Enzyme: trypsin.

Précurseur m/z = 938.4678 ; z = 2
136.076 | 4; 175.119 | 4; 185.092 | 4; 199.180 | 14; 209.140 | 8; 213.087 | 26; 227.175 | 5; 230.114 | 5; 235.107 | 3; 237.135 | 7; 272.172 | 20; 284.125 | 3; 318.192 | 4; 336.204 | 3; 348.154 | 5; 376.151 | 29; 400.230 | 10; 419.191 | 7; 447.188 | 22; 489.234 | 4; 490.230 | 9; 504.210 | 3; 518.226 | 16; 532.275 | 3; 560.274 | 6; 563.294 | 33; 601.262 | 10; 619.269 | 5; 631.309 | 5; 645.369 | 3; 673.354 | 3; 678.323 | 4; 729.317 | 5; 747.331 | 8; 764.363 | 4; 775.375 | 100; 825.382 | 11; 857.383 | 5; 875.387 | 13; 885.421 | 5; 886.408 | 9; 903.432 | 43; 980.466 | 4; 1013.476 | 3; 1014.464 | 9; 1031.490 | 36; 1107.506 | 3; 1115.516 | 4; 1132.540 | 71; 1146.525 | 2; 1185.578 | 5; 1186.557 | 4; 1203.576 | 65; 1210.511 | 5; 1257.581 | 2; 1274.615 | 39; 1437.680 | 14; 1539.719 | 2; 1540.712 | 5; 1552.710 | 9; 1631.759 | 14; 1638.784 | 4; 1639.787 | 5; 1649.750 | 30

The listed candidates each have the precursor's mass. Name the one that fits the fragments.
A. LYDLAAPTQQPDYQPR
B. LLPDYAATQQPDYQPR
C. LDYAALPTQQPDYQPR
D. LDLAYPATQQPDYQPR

Answer: B
Count of matched b and y ions: 9 for A, 17 for B, 9 for C and 11 for D.

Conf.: very strong
Annotation: immonium Y at 136.08 | y1 at 175.12 | internal PD-CO at 185.09 | a2 at 199.18 | internal PD at 213.09 | b2 at 227.18 | internal TQ at 230.11 | internal YA at 235.11 | y2 at 272.17 | internal PDY at 376.15 | y3 at 400.23 | internal PDYA at 447.19 | internal LPDY at 489.23 | internal QPDY at 504.21 | internal PDYAA at 518.23 | y4 at 563.29 | internal PDYQP at 601.26 | internal PDYAAT at 619.27 | b6 at 673.35 | y5 at 678.32 | y6 at 775.38 | y14++ at 825.38 | y7-H2O at 885.42 | y7-NH3 at 886.41 | y7 at 903.43 | y8-H2O at 1013.48 | y8-NH3 at 1014.46 | y8 at 1031.49 | y9-NH3 at 1115.52 | y9 at 1132.54 | y10-NH3 at 1186.56 | y10 at 1203.58 | y11-NH3 at 1257.58 | y11 at 1274.62 | y12 at 1437.68 | y13 at 1552.71 | y14-H2O at 1631.76 | y14 at 1649.75